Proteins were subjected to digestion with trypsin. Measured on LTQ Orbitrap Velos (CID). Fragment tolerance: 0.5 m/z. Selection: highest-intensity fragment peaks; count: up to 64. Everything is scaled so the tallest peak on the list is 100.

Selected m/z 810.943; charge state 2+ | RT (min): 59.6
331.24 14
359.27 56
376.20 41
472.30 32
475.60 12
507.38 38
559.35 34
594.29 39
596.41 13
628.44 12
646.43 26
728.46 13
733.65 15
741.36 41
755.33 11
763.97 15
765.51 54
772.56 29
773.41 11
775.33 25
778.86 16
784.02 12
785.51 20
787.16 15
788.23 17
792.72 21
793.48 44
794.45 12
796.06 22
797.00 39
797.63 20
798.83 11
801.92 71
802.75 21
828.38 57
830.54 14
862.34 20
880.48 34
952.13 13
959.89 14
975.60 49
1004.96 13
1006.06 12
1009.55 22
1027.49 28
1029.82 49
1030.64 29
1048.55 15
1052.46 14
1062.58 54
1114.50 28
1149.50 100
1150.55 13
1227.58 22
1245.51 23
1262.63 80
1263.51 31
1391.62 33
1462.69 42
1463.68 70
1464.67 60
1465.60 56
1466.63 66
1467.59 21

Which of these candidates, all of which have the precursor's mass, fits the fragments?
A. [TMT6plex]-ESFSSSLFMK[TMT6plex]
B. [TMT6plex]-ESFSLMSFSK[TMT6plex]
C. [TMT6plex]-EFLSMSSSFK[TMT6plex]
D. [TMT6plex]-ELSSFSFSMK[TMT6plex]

[TMT6plex]-ELSSFSFSMK[TMT6plex], labeled D.

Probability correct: 99%
Peak labels:
ion	m/z
a1+	331.24
b1+	359.27
y1+	376.20
b2+	472.30
y2+	507.38
b3+	559.35
y3+	594.29
b4-H2O+	628.44
b4+	646.43
y4+	741.36
b5-H2O+	775.33
b5+	793.48
b5+ iso1	794.45
precursor-H2O++	801.92
y5+	828.38
b6-H2O+	862.34
b6+	880.48
y6+	975.60
b7-H2O+	1009.55
b7+	1027.49
y7+	1062.58
b8+	1114.50
y8+	1149.50
y8+ iso1	1150.55
b9-H2O+	1227.58
b9+	1245.51
y9+	1262.63
y9+ iso1	1263.51